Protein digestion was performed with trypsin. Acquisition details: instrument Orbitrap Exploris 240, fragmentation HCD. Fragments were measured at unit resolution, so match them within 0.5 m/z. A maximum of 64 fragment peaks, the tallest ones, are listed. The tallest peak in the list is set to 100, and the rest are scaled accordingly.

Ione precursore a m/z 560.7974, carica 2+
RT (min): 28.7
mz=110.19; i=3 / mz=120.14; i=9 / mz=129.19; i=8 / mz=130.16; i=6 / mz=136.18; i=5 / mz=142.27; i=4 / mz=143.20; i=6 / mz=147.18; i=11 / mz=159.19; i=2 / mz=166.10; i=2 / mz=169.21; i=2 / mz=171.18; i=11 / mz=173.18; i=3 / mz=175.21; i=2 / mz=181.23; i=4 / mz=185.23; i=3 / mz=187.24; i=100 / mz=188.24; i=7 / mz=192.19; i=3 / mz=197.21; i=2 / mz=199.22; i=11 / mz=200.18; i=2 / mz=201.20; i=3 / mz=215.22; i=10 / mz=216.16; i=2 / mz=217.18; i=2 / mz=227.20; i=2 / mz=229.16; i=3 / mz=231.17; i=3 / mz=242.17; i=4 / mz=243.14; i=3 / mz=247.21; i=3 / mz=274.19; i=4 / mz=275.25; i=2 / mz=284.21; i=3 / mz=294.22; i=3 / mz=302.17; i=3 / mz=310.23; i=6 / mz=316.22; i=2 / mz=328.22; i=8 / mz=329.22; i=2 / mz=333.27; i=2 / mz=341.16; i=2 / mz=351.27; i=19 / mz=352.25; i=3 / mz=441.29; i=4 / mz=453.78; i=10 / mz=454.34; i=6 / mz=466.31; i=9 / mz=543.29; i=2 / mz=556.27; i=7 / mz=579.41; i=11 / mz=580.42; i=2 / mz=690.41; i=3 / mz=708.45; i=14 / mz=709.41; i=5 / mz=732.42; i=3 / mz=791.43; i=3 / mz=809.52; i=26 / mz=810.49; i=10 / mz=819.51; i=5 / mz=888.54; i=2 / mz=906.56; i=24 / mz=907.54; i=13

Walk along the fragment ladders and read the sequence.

Precursor neutral mass is 1119.580 Da (m/z 560.7974, charge state 2+).

y series | from C-terminus | start H2O + H+ (19.018):
y1 147.18: +128.16 = K/Q
y3 351.27: +204.09 = perhaps C + T, or F + G, or G + M(+15.99) (order unknown)
y4 466.31: +115.04 = D
y5 579.41: +113.10 = L/I
y6 708.45: +129.04 = E
y7 809.52: +101.07 = T
y8 906.56: +97.04 = P
From the last y ion to the whole peptide (MH+): 214.03 = perhaps D + V, or L/I + T (order unknown)

Sequence with mass gaps: <gap 214.03>PTELD<gap 204.09>(K/Q). Mass does not tell L from I, so L stands for either.

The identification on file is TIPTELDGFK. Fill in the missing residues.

TI weighs 214.132, for the gap of 214.03.
GF weighs 204.090, for the gap of 204.09.
Total: 1119.581 Da calculated, 1119.580 Da from the precursor.

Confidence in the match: 0.99
Peak annotations: {"imm. F": 120.14, "y1-H2O+": 129.19, "y1+": 147.18, "a2+": 187.24, "b2-H2O+": 197.21, "b2+": 215.22, "a3+": 284.21, "y3-H2O+": 333.27, "y3+": 351.27, "y3+ isotope": 352.25, "y8++": 453.78, "y4+": 466.31, "y5+": 579.41, "y5+ isotope": 580.42, "y6-H2O+": 690.41, "y6+": 708.45, "y6+ isotope": 709.41, "y7-H2O+": 791.43, "y7+": 809.52, "y7+ isotope": 810.49, "y8-H2O+": 888.54, "y8+": 906.56, "y8+ isotope": 907.54}